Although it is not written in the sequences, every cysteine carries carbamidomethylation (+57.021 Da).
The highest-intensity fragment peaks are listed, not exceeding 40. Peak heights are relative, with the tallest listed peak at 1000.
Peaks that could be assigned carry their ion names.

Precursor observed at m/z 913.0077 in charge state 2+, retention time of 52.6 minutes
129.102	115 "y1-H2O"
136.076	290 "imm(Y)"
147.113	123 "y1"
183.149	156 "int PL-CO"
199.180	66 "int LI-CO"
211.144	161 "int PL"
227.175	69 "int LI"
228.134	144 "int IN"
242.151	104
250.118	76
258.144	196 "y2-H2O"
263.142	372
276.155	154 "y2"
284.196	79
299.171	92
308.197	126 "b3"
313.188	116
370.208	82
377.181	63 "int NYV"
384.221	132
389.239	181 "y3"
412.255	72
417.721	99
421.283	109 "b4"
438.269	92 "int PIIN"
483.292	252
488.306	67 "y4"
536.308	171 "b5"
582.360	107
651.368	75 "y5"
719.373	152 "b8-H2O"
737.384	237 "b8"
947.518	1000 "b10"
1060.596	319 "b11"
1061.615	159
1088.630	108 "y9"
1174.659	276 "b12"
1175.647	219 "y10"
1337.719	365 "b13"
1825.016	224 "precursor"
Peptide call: PPLIDGGSPIINYVIEK
How sure: 99%
Share of listed intensity explained: 75%; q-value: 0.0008; Protein's organism: Mus musculus; Measured neutral mass: 1824.001 Da; Cleavage: one end was not made by the enzyme; Stretches of unproven order: P1-L3, P9-I10

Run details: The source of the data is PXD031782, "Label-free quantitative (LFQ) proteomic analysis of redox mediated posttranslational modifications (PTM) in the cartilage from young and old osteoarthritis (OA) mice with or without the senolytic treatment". Taxon: Mus musculus. Peptides were generated by digestion with trypsin. Acquired on Q Exactive HF.